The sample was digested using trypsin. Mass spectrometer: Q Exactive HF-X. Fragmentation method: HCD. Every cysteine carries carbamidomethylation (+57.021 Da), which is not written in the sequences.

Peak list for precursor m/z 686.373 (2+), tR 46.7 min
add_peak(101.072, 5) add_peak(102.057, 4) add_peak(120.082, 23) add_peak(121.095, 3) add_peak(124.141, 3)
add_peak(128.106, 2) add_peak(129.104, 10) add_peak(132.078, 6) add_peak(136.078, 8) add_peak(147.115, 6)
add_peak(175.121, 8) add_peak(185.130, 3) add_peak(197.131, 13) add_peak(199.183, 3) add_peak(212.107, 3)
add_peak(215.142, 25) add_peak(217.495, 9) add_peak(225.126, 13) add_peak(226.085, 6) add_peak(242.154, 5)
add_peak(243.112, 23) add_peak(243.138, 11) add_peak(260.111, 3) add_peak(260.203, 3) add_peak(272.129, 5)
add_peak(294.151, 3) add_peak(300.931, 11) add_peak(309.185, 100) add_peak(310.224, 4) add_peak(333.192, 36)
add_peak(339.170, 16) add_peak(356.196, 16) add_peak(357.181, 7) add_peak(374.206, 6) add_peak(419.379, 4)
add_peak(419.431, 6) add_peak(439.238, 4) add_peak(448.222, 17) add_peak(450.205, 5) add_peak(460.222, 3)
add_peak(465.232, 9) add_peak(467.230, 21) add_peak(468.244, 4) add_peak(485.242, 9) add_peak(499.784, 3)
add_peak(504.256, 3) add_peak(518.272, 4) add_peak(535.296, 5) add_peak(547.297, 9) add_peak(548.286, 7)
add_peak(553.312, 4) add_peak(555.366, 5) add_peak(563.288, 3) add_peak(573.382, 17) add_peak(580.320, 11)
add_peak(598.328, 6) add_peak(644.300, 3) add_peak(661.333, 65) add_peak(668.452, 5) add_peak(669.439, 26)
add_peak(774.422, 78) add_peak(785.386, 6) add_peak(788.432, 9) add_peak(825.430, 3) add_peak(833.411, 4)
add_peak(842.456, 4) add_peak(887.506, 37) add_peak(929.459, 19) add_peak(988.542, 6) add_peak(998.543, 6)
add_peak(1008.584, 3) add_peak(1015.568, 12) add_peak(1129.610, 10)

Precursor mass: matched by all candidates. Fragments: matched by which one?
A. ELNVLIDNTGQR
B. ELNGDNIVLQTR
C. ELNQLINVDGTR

Answer: C
Matching b and y ions: 5 for A, 5 for B and 12 for C.

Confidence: secure
Fragment annotation: 101.072 Q immonium; 102.057 a1; 175.121 y1; 215.142 a2; 225.126 b2-H2O; 242.154 internal-QL; 243.112 internal-NQ; 243.138 b2; 272.129 internal-VDG; 333.192 y3; 339.170 b3-H2O; 356.196 internal-LNQ; 357.181 b3; 448.222 y4; 467.230 b4-H2O; 485.242 b4; 547.297 y5; 580.320 b5-H2O; 598.328 b5; 661.333 y6; 774.422 y7; 887.506 y8; 998.543 y9-NH3; 1015.568 y9; 1129.610 y10